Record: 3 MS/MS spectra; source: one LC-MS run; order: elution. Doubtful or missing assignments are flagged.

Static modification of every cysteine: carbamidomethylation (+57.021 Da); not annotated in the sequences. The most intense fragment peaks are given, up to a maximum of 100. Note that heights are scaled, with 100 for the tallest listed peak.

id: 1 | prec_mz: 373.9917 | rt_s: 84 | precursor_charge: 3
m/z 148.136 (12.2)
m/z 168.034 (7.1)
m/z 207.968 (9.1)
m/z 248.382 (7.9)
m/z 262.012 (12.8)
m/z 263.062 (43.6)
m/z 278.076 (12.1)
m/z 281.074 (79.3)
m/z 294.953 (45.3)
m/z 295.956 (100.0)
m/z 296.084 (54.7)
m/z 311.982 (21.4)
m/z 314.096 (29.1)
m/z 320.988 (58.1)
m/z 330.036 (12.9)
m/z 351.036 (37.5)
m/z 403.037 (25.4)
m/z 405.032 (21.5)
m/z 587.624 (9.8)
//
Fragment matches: -
Peptide call: unknown

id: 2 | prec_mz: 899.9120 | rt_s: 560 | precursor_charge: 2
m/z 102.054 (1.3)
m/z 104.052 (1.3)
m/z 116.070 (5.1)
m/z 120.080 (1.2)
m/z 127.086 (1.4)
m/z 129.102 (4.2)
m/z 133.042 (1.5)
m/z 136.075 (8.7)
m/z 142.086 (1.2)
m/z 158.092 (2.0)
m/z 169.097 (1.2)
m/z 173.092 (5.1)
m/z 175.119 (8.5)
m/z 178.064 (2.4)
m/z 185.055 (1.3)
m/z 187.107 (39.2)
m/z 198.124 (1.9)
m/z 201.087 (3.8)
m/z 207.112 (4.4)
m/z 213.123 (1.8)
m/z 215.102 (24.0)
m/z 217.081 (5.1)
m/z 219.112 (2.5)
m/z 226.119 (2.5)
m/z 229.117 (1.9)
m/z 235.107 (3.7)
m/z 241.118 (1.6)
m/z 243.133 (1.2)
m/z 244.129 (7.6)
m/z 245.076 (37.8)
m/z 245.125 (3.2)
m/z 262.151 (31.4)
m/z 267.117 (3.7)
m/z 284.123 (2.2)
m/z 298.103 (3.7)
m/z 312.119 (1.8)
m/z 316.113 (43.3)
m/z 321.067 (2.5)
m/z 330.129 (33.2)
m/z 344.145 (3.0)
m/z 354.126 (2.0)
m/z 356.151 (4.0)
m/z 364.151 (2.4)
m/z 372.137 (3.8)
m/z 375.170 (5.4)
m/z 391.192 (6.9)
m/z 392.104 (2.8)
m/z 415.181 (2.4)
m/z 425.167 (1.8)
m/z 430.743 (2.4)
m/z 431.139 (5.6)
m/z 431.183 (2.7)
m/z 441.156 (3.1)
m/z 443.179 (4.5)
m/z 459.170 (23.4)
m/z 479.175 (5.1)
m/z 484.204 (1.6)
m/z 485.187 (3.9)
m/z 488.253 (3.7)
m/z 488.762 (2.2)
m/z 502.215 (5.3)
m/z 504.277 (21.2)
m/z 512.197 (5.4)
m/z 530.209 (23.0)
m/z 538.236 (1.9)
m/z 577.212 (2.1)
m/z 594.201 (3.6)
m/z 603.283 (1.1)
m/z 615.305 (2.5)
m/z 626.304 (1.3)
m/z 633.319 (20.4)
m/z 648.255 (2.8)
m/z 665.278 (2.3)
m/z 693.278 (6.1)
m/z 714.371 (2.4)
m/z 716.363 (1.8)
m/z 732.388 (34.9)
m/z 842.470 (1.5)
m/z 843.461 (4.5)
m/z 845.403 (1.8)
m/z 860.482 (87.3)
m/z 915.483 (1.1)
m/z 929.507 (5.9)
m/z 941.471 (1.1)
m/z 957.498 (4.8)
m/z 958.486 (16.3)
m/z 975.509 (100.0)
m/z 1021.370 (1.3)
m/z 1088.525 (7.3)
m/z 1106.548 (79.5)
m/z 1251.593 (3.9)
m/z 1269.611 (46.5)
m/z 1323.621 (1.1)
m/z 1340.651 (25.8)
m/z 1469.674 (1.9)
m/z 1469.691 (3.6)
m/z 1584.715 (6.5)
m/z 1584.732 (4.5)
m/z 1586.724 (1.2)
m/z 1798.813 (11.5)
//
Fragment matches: -
Peptide call: no peptide assigned

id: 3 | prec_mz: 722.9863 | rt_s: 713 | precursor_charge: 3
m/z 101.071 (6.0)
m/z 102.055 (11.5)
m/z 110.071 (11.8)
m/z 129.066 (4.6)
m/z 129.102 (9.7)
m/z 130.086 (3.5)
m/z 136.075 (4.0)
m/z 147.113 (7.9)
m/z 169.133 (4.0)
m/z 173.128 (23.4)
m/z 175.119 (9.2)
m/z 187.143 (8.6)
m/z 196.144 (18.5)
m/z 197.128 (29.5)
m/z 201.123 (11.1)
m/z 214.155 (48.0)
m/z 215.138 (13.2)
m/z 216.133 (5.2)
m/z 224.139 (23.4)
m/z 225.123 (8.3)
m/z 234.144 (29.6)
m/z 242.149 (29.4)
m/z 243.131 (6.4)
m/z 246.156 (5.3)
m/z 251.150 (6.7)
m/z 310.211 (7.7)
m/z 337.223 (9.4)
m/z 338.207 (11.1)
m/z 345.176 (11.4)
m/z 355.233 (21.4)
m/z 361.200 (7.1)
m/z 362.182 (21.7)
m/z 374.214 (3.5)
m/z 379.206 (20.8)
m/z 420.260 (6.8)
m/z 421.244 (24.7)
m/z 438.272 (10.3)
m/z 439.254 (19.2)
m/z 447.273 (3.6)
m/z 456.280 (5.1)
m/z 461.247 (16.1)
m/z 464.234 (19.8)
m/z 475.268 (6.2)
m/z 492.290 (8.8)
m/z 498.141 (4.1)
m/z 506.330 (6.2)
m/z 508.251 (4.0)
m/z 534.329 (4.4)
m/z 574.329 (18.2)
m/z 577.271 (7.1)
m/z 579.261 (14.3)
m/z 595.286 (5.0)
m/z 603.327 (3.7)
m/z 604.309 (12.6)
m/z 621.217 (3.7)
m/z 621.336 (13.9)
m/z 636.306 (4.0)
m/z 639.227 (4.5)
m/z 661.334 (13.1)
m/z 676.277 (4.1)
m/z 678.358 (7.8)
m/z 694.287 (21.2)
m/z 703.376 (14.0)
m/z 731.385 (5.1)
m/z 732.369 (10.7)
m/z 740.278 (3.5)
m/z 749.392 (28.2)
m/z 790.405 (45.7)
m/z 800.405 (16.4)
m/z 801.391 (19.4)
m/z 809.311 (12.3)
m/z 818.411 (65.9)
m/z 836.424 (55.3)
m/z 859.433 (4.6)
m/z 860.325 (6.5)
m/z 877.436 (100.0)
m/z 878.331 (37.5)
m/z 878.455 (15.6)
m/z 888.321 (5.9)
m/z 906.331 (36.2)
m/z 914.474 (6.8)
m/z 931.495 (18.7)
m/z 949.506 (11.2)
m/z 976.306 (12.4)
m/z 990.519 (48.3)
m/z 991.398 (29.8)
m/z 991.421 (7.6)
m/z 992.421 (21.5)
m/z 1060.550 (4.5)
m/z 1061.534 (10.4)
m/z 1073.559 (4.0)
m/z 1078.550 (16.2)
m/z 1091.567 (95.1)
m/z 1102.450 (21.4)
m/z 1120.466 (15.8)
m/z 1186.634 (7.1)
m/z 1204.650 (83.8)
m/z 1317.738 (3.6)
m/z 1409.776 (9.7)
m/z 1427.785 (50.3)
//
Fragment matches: -
Peptide call: none found

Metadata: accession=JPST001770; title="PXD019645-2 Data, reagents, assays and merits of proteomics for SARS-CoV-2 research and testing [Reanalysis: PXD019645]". The study provides deep-scale proteomes of cell lines used in SARS-CoV-2 research (Calu-3, Caco-2, ACE2-transfected A549 and Vero E6) and follows proteome changes in Vero E6 cells on viral infection. It also builds spectral libraries for DIA and PRM assays of SARS-CoV-2 proteins. Digested with trypsin. The measurements were made on Orbitrap Fusion Lumos.